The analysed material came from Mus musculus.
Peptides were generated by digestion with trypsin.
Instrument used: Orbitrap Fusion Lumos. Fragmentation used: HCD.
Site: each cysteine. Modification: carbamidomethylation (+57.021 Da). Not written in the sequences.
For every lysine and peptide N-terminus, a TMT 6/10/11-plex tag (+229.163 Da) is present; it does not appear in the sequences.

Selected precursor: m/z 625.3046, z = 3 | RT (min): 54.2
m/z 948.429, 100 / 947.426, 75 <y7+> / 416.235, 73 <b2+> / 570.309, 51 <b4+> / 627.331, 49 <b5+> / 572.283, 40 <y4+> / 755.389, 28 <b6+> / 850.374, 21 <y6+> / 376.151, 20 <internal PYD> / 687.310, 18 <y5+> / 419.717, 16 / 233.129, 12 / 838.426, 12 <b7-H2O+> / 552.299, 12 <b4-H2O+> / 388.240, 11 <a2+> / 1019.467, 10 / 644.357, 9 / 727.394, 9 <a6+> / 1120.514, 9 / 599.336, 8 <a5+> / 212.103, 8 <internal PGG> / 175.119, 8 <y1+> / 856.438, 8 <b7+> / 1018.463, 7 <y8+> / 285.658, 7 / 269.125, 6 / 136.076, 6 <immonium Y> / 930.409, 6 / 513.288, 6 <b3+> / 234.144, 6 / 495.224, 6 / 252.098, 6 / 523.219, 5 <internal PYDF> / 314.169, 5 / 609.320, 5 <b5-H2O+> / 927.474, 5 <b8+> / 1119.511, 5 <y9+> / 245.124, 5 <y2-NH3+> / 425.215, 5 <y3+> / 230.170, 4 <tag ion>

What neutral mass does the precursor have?
With 1.00728 as the proton mass, (m/z − 1.00728) × 3 = 1872.892 Da.

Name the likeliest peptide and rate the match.
GEPGGQTAPYDFYSR - confident

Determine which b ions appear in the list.
b2, b3, b4, b5, b6, b7 and b8.

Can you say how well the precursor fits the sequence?
Theory gives m/z 625.3021; the error is then +4.0 ppm.

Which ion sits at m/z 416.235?
m/z 416.235 = b2+; the first 2 residues (GE), charge 1+.